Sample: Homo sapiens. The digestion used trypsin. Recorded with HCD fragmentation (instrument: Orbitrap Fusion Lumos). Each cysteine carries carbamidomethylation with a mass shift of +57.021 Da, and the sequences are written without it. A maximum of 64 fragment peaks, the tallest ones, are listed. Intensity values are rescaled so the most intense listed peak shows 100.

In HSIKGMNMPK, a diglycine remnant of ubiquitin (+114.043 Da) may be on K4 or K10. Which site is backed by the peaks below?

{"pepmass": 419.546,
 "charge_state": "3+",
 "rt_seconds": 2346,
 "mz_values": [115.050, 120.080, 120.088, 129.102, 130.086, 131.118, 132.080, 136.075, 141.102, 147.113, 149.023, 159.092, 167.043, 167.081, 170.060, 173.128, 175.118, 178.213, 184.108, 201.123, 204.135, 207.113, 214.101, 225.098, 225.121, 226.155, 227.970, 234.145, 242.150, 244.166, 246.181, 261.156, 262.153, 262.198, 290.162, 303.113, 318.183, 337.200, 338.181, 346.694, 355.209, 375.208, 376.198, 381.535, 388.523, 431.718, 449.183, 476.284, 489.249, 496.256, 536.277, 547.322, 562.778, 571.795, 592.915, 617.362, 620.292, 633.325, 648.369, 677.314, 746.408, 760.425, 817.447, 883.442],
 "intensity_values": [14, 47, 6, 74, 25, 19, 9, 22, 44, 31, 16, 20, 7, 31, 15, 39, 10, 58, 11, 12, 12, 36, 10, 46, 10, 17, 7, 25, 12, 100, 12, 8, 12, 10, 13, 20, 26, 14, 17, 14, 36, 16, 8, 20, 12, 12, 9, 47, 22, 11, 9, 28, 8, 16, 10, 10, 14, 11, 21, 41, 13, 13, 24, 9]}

So it is K4: HSIK(+114.04)GMNMPK. Ion(s) y1 at 147.113, y2 at 244.166 and y6 at 677.314: match for K4, no match for K10.

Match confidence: 99%
Ion assignments: 129.102 is y1-H2O | 130.086 is y1-NH3 | 147.113 is y1 | 225.098 is b2 | 226.155 is y2-H2O | 244.166 is y2 | 303.113 is int GMN | 338.181 is b3 | 375.208 is y3 | 489.249 is y4 | 620.292 is y5 | 677.314 is y6